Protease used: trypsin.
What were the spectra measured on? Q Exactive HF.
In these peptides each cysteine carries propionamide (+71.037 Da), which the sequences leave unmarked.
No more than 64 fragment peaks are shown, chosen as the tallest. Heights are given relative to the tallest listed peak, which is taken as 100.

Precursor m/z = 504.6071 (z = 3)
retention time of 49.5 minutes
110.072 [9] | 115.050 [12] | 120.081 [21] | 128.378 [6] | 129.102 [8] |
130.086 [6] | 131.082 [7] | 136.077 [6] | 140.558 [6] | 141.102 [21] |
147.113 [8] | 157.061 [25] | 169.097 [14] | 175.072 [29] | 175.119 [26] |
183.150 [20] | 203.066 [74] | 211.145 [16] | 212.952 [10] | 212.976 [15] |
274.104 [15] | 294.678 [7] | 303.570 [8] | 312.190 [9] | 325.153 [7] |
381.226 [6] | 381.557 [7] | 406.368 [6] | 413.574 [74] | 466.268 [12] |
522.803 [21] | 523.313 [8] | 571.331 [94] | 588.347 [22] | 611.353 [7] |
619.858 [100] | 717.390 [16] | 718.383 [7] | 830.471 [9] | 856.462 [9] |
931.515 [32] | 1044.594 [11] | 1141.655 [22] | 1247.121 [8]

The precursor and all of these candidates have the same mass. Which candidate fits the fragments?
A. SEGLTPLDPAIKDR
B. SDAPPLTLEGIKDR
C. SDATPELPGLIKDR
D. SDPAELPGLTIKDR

Best fit: B

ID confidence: 0.99
Assignments:
- 619.858: y11++
- 571.331: y10++
- 203.066: b2
- 413.574: y11+++
- 931.515: y8
- 175.072: a2
- 175.119: y1
- 588.347: y5
- 1141.655: y10
- 141.102: internal AP-CO
- 522.803: y9++
- 183.150: internal PL-CO
- 211.145: internal PL
- 717.390: y6
- 274.104: b3
- 169.097: internal AP
- 466.268: y8++
- 1044.594: y9
- 830.471: y7
- 312.190: internal PLT
- 611.353: y11-NH3++
- 294.678: y5++